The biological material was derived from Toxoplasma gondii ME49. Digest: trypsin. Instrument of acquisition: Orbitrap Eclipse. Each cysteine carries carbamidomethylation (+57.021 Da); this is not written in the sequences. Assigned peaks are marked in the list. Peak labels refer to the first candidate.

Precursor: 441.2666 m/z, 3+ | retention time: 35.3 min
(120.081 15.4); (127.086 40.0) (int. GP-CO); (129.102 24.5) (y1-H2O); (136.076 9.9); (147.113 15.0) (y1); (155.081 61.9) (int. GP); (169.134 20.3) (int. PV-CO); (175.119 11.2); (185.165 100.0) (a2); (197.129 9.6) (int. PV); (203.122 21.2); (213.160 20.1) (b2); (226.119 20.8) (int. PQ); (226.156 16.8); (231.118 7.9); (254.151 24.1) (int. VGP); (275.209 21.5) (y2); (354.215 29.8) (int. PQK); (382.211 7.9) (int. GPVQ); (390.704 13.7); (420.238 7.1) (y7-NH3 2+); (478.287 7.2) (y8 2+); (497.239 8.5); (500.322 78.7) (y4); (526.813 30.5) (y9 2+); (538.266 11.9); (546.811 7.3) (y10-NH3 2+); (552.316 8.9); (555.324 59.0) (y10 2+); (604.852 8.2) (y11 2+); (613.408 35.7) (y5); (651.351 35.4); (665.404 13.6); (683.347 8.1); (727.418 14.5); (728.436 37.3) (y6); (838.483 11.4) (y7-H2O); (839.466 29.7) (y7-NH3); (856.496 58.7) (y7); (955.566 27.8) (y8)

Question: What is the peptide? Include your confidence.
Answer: LVGPVQDLPQKK [confident]

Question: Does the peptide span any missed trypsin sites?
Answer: 1 left uncut: after K11.

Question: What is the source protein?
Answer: Inner membrane complex protein IMC2A (IMC2A, S8G6H2), residues 1302 to 1313.

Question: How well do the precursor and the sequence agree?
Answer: A theoretical m/z of 441.2661 puts the error at +1.1 ppm.

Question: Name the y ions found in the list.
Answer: y1, y2, y4, y5, y6, y7, y8, y9, y10 and y11.